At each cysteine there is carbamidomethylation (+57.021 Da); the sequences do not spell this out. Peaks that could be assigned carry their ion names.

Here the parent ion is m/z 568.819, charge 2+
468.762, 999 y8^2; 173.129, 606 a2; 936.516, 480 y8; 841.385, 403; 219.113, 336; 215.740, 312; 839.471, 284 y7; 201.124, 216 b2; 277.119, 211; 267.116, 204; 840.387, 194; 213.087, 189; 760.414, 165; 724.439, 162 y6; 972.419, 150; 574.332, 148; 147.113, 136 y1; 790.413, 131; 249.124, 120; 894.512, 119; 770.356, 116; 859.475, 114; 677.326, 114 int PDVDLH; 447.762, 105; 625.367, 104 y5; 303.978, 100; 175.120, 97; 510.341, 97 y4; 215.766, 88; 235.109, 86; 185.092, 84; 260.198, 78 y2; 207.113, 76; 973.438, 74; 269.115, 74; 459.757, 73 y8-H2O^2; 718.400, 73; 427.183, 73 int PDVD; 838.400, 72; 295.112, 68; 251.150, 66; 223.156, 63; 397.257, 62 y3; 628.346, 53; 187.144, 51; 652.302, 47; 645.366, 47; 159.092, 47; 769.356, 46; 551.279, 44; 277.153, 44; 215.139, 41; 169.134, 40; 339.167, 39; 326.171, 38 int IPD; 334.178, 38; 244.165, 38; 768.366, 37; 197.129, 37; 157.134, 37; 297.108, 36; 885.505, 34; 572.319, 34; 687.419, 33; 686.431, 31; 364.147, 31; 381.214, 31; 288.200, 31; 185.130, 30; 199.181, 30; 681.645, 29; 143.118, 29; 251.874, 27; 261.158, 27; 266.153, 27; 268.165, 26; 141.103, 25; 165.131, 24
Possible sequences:
* SIPDVDLHLK - high, 99%
Molecular formula: C51H85N13O16
Calculated mass: 1135.6237 Da
Backbone bonds with an ion: 8 of 9
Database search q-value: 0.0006
Protein: AHNAK nucleoprotein (AHNAK, A0A3Q1NE82)
Precursor neutral mass: 1135.623 Da
Termini: one end was not made by the enzyme

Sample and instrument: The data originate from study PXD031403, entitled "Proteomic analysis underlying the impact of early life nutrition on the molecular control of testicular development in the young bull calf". organism=Bos taurus. The sample: material: testes parenchyma. Proteolytic enzyme: trypsin. The instrument was Q Exactive, and the fragmentation method was HCD.